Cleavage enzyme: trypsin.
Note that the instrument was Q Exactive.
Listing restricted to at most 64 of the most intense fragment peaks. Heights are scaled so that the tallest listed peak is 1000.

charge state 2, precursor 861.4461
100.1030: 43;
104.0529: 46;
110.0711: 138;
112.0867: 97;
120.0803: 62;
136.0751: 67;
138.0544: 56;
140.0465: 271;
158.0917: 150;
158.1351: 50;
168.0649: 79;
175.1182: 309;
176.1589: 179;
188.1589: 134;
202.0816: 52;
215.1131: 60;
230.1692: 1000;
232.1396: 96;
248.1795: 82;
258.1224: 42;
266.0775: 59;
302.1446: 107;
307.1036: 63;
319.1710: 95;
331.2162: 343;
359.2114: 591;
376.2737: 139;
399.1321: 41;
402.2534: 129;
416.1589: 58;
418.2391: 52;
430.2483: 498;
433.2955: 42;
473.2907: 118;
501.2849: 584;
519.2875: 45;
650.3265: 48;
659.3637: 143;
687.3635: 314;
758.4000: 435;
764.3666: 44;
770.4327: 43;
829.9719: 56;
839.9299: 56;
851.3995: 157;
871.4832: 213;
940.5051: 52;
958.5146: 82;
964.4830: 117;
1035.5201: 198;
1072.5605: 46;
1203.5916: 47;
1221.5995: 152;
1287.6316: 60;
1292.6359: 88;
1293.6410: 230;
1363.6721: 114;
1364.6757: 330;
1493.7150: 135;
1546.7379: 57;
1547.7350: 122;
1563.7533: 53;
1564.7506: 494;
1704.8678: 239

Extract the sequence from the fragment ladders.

Given a precursor m/z of 861.4461 and a charge of 2+, the neutral mass equals 1720.878 Da.

y series from the C-terminal end, starting value H2O + H+ (19.018):
y1 175.1182: +156.1004 = R
y2 232.1396: +57.0214 = G
y3 319.1710: +87.0314 = S
y4 418.2391: +99.0681 = V
y5 519.2875: +101.0484 = T
y6 650.3265: +131.0390 = M
y7 764.3666: +114.0401 = N
y8 851.3995: +87.0329 = S
y9 964.4830: +113.0835 = L/I
y10 1035.5201: +71.0371 = A
y11 1221.5995: +186.0794 = W
y12 1292.6359: +71.0364 = A
y13 1363.6721: +71.0362 = A
MH+ - last y ion: 358.21 = E with the terminal +229.16

The b series goes from the N-terminus, and its starting value is a proton (1.007):
b1 359.2114: +358.2041 = E with the terminal +229.16
b2 430.2483: +71.0369 = A
b3 501.2849: +71.0366 = A
b4 687.3635: +186.0786 = W
b5 758.4000: +71.0365 = A
b6 871.4832: +113.0832 = L/I
b7 958.5146: +87.0314 = S
b8 1072.5605: +114.0459 = N
b9 1203.5916: +131.0311 = M

Result: [TMT6plex]-EAAWAISNMTVSGR, 1720.877 Da (calculated). The steps do not tell L from I, so the letters chosen there are not shown by the ladders.

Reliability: secure
Marked peaks: 104.0529: imm. M; 112.0867: imm. R-NH3; 158.0917: y1-NH3; 175.1182: y1; 202.0816: internal SN; 215.1131: y2-NH3; 230.1692: whole tag; 232.1396: y2; 258.1224: internal AW; 302.1446: y3-NH3; 319.1710: y3; 331.2162: a1; 359.2114: b1; 402.2534: a2; 418.2391: y4; 430.2483: b2; 473.2907: a3; 501.2849: b3; 519.2875: y5; 650.3265: y6; 659.3637: a4; 687.3635: b4; 758.4000: b5; 764.3666: y7; 851.3995: y8; 871.4832: b6; 940.5051: b7-H2O; 958.5146: b7; 964.4830: y9; 1035.5201: y10; 1072.5605: b8; 1203.5916: b9; 1221.5995: y11; 1292.6359: y12; 1363.6721: y13